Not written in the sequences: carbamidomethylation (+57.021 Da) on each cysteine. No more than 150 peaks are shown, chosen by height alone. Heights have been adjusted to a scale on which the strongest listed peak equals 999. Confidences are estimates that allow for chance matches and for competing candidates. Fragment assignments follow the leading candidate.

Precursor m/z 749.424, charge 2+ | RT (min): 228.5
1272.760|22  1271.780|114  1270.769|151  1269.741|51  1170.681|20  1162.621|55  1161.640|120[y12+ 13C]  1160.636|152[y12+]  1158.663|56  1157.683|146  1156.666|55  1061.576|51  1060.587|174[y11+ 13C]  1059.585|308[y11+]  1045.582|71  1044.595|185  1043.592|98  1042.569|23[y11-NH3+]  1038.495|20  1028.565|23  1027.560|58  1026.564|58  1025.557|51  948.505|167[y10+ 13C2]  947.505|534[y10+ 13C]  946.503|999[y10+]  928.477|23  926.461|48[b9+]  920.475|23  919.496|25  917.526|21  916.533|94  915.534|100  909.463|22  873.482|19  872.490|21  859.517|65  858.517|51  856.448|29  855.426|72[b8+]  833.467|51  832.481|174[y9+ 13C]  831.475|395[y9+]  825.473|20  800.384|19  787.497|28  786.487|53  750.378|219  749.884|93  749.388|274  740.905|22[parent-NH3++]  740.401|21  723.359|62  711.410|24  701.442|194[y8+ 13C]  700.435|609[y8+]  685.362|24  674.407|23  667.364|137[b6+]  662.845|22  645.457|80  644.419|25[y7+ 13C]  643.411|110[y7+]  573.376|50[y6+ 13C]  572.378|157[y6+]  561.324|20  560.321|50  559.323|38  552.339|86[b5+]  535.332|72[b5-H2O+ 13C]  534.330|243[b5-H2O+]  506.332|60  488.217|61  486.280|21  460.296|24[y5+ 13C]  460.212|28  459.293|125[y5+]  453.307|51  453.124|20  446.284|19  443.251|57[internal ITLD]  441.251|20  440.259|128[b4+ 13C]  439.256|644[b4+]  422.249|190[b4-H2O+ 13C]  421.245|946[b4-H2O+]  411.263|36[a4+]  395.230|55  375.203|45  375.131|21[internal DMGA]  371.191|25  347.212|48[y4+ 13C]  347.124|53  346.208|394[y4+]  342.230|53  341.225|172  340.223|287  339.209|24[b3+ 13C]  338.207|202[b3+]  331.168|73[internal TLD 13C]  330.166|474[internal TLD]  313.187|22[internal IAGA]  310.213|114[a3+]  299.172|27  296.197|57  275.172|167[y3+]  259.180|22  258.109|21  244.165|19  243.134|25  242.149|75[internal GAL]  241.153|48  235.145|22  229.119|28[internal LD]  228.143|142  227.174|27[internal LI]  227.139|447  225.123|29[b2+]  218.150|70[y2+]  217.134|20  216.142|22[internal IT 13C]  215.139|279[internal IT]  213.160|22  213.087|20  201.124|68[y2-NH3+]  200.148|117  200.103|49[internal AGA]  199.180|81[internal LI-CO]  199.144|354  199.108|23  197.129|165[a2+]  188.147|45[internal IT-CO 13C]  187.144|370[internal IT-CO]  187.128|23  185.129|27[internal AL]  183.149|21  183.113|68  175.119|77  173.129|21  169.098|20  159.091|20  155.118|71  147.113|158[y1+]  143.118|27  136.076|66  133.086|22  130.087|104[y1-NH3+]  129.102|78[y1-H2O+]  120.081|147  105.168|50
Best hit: [Gln->pyro-Glu]-QLITLDMGALIAGAK (high)
Modifications: cyclisation to pyroglutamate on the N-terminus | Theoretical neutral mass: 1496.8273 Da | Intensity explained: 63% | Backbone bonds with an ion: 13 of 14 | Neutral mass: 1496.833 Da

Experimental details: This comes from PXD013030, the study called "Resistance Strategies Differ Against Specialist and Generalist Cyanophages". Sample details: organism: Synechococcus; treatment: cyanophage infection. The sample was digested using trypsin. Instrument: Q Exactive, HCD.